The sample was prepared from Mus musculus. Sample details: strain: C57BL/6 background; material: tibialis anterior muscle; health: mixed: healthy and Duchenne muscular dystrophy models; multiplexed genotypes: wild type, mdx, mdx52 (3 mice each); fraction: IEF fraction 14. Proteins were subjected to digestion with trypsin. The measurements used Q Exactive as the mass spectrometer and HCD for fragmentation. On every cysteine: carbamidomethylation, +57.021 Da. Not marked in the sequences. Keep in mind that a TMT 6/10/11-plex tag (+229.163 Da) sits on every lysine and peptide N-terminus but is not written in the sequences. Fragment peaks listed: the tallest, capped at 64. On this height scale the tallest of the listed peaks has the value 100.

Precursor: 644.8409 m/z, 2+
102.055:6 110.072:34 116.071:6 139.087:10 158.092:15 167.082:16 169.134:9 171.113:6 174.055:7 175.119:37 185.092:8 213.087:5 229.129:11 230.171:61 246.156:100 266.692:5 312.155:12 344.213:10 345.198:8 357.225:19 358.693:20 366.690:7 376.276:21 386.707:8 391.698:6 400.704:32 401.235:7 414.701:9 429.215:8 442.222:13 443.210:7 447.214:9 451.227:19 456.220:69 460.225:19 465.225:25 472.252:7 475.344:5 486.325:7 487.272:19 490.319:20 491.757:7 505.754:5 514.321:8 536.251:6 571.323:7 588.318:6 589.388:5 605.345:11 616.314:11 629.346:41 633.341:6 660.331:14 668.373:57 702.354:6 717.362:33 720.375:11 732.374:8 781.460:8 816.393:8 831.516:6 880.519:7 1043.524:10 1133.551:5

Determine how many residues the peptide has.
It contains 10 residues.

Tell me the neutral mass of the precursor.
1287.667 Da, found by subtracting 1.00728 from the m/z and multiplying the difference by 2.

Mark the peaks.
246.156	y2
230.171	whole tag
629.346	b4
175.119	y1
158.092	y1-17
660.331	y6
229.129	y2-17
1043.524	b8
344.213	b1
514.321	b3
401.235	b2
486.325	a3
102.055	immonium E

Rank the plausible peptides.
- NGLDLGEDAR (confident)

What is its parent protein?
Myosin-binding protein C, cardiac-type (Mybpc3, O70468), residues 1213 to 1222.

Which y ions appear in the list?
y1, y2 and y6.

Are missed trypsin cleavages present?
Zero missed sites.